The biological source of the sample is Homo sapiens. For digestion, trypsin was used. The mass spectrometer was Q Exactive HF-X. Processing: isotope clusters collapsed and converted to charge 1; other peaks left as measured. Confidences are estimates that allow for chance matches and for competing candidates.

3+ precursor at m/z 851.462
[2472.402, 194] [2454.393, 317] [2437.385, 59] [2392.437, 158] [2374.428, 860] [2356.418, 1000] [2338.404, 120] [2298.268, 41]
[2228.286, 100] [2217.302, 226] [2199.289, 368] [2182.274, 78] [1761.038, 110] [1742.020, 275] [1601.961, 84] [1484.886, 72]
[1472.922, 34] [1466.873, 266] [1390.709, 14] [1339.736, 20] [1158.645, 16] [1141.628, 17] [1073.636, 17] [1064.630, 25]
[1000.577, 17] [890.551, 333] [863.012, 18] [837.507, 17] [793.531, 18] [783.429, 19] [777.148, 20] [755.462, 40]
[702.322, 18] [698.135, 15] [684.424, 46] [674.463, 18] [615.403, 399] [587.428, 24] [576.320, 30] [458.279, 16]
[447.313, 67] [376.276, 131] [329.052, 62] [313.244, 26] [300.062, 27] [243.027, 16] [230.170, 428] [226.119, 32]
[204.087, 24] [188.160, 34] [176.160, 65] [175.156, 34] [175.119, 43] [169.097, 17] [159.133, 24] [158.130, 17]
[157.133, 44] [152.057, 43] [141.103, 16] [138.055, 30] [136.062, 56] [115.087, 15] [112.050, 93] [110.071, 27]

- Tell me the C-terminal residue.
  Lysine, i.e. K.

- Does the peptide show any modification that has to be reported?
  Yes; a TMT 6/10/11-plex tag on the N-terminus, a TMT 6/10/11-plex tag on K2, phosphorylation on S4, a TMT 6/10/11-plex tag on K7, phosphorylation on S10 and a TMT 6/10/11-plex tag on K14.

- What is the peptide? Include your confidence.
  1. [TMT6plex]-SK[TMT6plex]FS[Phospho]PQK[TMT6plex]EAS[Phospho]PAAK[TMT6plex] (0.95)

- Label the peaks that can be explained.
  376.28 (y1), 447.31 (y2), 615.40 (y4), 1339.74 (y8), 674.46 (b2), 684.42 (y5-H3PO4), 755.46 (y6-H3PO4), 1466.87 (y10-H3PO4), 890.55 (b4-H3PO4), 1472.92 (b7-H3PO4), 1601.96 (b8-H3PO4), 793.53 (a3), 230.17 (cleaved tag)

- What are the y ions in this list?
  y1, y2, y4 and y8.

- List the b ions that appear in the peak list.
  b2.

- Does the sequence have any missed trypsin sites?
  The chain stayed uncut after K2 and K7, which makes 2.